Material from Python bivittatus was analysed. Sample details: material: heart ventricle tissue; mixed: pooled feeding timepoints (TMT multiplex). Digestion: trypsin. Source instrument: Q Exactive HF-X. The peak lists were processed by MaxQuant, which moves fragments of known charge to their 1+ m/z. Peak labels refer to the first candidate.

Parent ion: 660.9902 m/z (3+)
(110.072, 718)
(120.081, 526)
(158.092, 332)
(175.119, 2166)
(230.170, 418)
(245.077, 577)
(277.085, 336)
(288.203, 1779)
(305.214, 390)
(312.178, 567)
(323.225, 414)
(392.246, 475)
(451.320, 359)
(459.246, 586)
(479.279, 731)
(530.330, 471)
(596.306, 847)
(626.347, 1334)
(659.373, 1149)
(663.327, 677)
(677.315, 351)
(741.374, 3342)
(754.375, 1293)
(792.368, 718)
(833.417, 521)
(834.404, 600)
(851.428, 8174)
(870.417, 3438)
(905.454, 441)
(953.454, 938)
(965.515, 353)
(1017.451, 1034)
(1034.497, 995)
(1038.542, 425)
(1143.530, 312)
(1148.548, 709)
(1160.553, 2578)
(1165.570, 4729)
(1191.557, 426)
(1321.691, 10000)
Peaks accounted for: 110.07 (imm H), 120.08 (imm F), 158.09 (y1-NH3), 175.12 (y1), 245.08 (internal-DE), 277.09 (internal-EM[Oxidation]), 305.21 (tag ion), 312.18 (y2), 392.25 (b1), 459.25 (y3), 479.28 (b2), 596.31 (y4), 626.35 (b3), 677.32 (internal-PGTHFH), 741.37 (b4), 754.38 (y6), 833.42 (y7-H2O), 834.40 (y7-NH3), 851.43 (y7), 870.42 (b5), 953.45 (b6-CH4SO), 1017.45 (b6)
Top candidate: [TMTpro]-SSFDEM[Oxidation]LPGTHFHR
ID confidence: very high
Could also be: none in contention
Chemical formula: C81[13C]7H130N22[15N]2O26S; Theoretical neutral mass: 1979.9484 Da; Precursor mass error: +0.2 ppm; Explained intensity: 52%; Backbone bonds with an ion: 12 of 13; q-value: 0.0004; From protein: 2-oxoglutarate dehydrogenase complex component E1 (OGDH, A0A9F2NUW0); Position in protein: 882-895; Neutral mass: 1979.949 Da; Order not shown by the fragments: G9-T10